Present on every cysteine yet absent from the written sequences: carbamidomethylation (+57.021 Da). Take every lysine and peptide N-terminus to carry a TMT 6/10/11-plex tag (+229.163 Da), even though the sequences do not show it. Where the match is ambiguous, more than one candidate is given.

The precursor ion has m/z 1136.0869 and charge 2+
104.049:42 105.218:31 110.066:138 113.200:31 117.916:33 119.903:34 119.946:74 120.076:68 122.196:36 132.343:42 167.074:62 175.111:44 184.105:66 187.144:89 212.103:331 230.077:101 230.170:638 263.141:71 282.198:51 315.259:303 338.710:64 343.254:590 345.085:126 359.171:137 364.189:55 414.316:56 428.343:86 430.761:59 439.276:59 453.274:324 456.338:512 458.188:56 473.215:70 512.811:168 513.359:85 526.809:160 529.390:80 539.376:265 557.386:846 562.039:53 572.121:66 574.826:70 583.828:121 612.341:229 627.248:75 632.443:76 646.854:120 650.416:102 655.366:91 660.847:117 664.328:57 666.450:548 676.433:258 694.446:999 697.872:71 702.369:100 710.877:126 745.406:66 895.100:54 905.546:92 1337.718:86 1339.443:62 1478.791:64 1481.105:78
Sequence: IITHPNFNGNTLDNDIML
How sure: 90%
Other contenders: none close
Modified residues: only the fixed ones | Molecular formula: C97[13C]4H160N25[15N]O31S | Theoretical neutral mass: 2270.1568 Da | Precursor error: +1.1 ppm | Explained intensity: 66% | Bonds covered: 8 of 17 | Source protein: Trypsin (P00761) | Protein positions: 78-95 | Measured neutral mass: 2270.159 Da | Cleavage: one end was not made by the enzyme
Assigned peaks: 263.141: y2 | 343.254: b1 | 456.338: b2 | 557.386: b3 | 694.446: b4 | 905.546: b6 | 612.341: b9^2 | 1337.718: b10 | 539.376: b3-H2O | 676.433: b4-H2O | 660.847: b10-NH3^2 | 710.877: b11-H2O^2 | 315.259: a1 | 428.343: a2 | 529.390: a3 | 666.450: a4 | 212.103: int. PN | 230.077: int. DN | 359.171: int. PNF | 458.188: int. LDND | 473.215: int. PNFN | 230.170: cleaved tag

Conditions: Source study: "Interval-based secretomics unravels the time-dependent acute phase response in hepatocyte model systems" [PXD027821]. Sample species: Homo sapiens. The sample: material: secretome (cell culture supernatant). Digest: trypsin. These spectra were measured on Q Exactive.